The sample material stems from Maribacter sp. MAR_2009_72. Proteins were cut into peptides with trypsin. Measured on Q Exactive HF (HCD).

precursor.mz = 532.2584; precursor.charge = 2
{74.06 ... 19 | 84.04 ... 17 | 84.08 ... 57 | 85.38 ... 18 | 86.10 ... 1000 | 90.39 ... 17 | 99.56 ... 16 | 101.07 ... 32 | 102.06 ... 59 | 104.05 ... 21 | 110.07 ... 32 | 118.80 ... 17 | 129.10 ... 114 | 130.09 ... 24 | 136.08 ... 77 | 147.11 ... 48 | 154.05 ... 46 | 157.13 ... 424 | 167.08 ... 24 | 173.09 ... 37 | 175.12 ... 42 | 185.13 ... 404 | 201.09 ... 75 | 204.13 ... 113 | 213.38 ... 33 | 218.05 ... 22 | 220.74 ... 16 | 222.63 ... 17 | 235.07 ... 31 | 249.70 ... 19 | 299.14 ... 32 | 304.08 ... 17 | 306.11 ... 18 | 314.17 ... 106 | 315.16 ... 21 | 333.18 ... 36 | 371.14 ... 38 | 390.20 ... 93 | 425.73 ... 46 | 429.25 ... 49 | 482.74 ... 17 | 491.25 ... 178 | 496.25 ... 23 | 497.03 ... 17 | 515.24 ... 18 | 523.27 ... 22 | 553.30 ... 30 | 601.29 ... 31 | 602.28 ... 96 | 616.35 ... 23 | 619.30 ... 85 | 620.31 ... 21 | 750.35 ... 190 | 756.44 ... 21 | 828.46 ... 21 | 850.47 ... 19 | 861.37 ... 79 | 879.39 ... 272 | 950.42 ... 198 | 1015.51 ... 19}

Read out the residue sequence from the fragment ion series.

For precursor m/z 532.2584 and charge 2+: neutral mass 1062.502 Da.

The y ions, taken from the C-terminus, build up from water plus a proton (19.018):
y1 147.11: +128.09 = K
y2 204.13: +57.02 = G
y3 333.18: +129.05 = E
y4 390.20: +57.02 = G
y5 491.25: +101.05 = T
y6 619.30: +128.05 = Q
y7 750.35: +131.05 = M
y8 879.39: +129.04 = E
y9 950.42: +71.03 = A
Taking the last y ion from MH+ leaves 113.09 = L/I

The b series goes from the N-terminus, and its starting value is a proton (1.007):
b2 185.13: +184.12 = a mass that would fit A + L/I
b3 314.17: +129.04 = E

The spectrum matches IAEMQTGEGK, whose calculated mass is 1062.502 Da. The steps do not tell L from I, so the letters chosen there are not shown by the ladders.

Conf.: secure, 99%
Identified fragments: immonium T 74.06, immonium E-H2O 84.04, immonium K-NH3 84.08, immonium L/I 86.10, immonium Q 101.07, immonium E 102.06, immonium M 104.05, y1-H2O+ 129.10, y1-NH3+ 130.09, y1+ 147.11, a2+ 157.13, int. AE-CO 173.09, b2+ 185.13, int. AE 201.09, y2+ 204.13, b3+ 314.17, y3-H2O+ 315.16, y3+ 333.18, y4+ 390.20, y5+ 491.25, y6-H2O+ 601.29, y6-NH3+ 602.28, y6+ 619.30, y7+ 750.35, y8-H2O+ 861.37, y8+ 879.39, y9+ 950.42